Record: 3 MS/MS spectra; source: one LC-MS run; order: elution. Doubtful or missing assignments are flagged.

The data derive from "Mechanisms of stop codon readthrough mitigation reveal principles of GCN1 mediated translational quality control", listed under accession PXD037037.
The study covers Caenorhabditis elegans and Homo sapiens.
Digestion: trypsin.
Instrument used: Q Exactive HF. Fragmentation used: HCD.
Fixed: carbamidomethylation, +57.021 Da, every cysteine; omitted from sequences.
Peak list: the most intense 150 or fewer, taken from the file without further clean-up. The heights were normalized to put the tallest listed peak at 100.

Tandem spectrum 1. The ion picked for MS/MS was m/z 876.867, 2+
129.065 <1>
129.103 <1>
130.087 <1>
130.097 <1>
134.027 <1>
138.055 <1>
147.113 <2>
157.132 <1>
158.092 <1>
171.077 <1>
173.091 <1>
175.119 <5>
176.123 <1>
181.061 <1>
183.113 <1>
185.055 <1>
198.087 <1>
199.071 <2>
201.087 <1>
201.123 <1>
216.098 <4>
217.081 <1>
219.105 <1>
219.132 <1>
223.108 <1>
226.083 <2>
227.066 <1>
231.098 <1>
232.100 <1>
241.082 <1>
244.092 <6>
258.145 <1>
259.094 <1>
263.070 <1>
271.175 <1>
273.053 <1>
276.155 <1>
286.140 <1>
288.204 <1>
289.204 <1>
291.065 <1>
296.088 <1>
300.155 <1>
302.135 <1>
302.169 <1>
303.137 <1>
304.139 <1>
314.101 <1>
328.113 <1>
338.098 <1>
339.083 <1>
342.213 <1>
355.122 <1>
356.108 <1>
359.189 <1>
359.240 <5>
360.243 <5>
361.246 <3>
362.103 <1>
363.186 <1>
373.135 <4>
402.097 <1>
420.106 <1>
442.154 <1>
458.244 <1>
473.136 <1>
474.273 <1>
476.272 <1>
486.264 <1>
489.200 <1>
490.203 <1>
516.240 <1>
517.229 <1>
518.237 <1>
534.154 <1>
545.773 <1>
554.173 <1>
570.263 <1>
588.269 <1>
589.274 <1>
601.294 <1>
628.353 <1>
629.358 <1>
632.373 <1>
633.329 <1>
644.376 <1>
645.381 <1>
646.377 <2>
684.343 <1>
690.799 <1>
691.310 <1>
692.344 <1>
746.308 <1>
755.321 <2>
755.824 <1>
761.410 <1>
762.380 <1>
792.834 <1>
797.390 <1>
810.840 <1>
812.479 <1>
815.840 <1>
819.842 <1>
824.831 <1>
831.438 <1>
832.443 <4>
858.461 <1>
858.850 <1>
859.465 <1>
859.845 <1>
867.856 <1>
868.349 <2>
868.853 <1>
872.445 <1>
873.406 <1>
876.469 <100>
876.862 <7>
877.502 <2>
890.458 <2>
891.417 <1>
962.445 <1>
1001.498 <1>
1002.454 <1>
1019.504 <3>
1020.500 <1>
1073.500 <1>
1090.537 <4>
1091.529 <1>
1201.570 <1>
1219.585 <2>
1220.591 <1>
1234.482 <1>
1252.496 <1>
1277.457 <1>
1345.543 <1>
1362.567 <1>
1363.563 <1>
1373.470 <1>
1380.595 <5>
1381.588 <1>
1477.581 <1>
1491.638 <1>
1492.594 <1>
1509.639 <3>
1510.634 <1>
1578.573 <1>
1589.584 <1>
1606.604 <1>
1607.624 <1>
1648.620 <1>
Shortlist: unidentified
Observed mass: 1751.719 Da

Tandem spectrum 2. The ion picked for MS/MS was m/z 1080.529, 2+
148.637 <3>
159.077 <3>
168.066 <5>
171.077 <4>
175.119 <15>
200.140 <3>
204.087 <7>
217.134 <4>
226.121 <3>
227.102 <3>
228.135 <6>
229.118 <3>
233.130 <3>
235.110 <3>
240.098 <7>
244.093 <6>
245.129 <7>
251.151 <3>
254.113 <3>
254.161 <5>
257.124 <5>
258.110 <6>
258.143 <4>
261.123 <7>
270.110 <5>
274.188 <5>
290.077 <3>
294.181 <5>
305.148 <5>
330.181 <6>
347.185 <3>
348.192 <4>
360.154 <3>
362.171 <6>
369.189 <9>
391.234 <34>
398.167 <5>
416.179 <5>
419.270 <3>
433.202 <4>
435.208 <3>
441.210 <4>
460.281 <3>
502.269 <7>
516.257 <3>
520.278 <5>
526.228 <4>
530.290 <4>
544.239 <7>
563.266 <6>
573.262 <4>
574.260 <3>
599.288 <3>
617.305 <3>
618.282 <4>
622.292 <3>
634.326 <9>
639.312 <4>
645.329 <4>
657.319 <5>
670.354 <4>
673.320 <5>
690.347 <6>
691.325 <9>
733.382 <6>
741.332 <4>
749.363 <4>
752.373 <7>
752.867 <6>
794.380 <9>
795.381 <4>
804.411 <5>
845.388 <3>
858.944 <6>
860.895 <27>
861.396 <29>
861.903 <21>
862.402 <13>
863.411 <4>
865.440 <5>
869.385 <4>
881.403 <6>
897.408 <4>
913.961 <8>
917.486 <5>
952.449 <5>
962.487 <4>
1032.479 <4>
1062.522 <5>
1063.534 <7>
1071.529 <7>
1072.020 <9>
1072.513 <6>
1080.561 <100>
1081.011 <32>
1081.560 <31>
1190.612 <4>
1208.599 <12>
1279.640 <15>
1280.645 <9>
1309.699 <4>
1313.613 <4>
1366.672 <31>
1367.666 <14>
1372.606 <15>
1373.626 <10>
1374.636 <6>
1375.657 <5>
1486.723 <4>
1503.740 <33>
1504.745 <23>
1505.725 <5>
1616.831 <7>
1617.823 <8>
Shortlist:
- GTEQQIHSAQYLLQQ[Deamidated]CVR | fairly high
- GTEQQIHSAQYLLQ[Deamidated]QCVR | very low
Explained intensity: 31%; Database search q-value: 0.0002; Observed mass: 2159.043 Da; Stretches of unproven order: G1-T2, E3-Q4, Q10-Y11, Q15-C16
Identified fragments for the leading candidate:
y1+	175.119
y2+	274.188
y4+	563.266
y5+	691.325
y6+	804.411
y7+	917.486
y9+	1208.599
y10+	1279.640
y11+	1366.672
y12+	1503.740
y12++	752.373
y13+	1616.831
b2+	159.077
b4+	416.179
b5+	544.239
b6+	657.319
b7+	794.380
b8+	881.403
b9+	952.449
b11++	622.292
y8-NH3+	1063.534
y12-NH3+	1486.723
b3-H2O+	270.110
b4-H2O+	398.167
b5-H2O+	526.228
b6-H2O+	639.312
prec-H2O++	1071.529
b7+ isotope	795.381
y10+ isotope	1280.645
y11+ isotope	1367.666
y12+ isotope	1504.745
y13+ isotope	1617.823

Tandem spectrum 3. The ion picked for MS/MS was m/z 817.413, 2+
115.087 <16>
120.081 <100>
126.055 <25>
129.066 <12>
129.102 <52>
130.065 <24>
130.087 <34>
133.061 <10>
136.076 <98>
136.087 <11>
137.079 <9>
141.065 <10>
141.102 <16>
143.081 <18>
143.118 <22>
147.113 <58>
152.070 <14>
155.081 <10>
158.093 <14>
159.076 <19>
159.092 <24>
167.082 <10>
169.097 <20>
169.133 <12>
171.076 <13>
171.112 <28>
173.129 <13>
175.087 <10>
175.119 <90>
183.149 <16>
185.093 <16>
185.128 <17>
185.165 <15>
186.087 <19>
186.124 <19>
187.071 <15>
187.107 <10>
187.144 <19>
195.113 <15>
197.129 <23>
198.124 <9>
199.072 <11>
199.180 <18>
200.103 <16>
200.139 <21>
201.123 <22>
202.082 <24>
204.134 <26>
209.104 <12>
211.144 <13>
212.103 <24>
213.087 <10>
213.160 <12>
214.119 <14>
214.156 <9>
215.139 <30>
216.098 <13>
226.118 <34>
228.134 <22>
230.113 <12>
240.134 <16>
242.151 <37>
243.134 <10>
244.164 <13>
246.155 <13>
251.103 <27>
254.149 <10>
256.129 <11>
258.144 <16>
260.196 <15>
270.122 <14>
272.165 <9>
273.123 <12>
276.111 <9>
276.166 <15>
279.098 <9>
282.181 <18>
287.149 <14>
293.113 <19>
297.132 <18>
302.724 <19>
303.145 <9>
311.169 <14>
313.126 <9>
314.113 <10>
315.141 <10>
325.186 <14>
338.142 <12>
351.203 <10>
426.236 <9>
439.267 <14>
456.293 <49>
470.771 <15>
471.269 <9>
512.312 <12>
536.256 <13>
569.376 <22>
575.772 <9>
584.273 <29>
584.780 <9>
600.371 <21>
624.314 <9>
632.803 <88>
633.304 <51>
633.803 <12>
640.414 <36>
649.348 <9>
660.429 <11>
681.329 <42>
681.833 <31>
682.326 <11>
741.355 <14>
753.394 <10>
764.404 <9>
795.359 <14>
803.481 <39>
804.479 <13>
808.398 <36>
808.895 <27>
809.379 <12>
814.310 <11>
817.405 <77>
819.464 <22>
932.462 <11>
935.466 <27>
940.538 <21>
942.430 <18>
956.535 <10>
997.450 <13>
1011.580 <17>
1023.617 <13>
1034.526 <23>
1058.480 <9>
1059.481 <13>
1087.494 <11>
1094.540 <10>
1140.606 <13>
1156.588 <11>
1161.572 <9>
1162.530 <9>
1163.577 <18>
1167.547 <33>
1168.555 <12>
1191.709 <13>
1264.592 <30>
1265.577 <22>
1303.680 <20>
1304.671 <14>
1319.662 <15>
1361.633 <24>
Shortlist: unidentified
Observed mass: 1632.811 Da